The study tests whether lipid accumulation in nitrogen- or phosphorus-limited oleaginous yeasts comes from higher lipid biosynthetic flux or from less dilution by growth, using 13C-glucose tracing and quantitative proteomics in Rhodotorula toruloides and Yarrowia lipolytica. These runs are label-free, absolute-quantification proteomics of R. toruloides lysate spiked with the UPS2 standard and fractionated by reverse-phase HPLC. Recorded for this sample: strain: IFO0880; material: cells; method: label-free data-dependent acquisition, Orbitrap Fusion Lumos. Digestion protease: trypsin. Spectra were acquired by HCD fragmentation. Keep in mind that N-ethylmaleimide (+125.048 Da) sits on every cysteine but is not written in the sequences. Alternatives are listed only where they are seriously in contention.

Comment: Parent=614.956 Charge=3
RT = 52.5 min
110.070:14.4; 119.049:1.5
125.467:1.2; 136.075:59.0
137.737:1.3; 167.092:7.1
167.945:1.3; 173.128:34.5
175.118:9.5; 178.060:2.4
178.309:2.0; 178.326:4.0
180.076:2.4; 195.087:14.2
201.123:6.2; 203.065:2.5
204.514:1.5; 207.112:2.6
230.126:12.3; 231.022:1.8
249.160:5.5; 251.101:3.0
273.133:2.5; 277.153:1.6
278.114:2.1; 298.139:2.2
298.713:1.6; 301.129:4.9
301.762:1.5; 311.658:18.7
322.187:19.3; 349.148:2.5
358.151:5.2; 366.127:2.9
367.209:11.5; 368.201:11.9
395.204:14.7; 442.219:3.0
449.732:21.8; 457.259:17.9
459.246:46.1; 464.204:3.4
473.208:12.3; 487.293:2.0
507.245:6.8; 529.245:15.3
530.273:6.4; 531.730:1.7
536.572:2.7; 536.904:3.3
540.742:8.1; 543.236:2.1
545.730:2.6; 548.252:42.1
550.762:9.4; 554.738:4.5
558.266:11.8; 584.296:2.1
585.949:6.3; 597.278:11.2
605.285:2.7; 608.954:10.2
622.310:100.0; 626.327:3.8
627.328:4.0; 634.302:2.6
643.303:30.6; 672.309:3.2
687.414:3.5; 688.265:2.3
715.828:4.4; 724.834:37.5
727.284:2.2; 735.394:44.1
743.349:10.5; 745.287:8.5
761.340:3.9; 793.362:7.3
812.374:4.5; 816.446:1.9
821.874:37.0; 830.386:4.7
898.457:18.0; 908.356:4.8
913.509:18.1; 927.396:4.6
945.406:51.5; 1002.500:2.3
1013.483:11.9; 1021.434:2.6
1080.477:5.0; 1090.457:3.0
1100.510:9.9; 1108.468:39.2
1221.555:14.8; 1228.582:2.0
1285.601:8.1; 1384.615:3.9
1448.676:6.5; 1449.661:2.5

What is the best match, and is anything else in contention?
SIGHYGGASDYLYHFR
Est. probability: 0.99

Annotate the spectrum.
110.07 (imm. H), 136.08 (imm. Y), 167.09 (internal-GH-CO), 173.13 (a2), 175.12 (y1), 195.09 (internal-GH), 201.12 (b2), 203.07 (internal-SD), 230.13 (y3++), 249.16 (internal-YL-CO), 273.13 (internal-HY-CO), 277.15 (internal-YL), 278.11 (internal-YGG), 301.13 (internal-HY), 311.66 (y4++), 322.19 (y2), 349.15 (internal-YGGA), 358.15 (internal-GHY), 366.13 (internal-SDY), 367.21 (a4), 368.20 (y5++), 395.20 (b4), 442.22 (y3-NH3), 449.73 (y6++), 459.25 (y3), 464.20 (b10-H2O++), 473.21 (b10++), 507.25 (y7++), 529.25 (y13+++), 530.27 (a5), 545.73 (b11-H2O++), 548.25 (y14+++), 550.76 (y8++), 554.74 (b11++), 558.27 (b5), 585.95 (y15+++), 597.28 (b6-H2O), 605.29 (y4-NH3), 608.95 (prec-H2O+++), 622.31 (y4), 634.30 (y11-H2O++), 643.30 (y11++), 672.31 (b7), 715.83 (y12-H2O++), 724.83 (y12++), 735.39 (y5), 743.35 (b8), 761.34 (b14++), 793.36 (y13++), 812.37 (b9-H2O), 821.87 (y14++), 830.39 (b9), 898.46 (y6), 927.40 (b10-H2O), 945.41 (b10), 1013.48 (y7), 1080.48 (a11), 1090.46 (b11-H2O), 1100.51 (y8), 1108.47 (b11), 1221.56 (b12), 1228.58 (y10), 1285.60 (y11), 1384.62 (b13)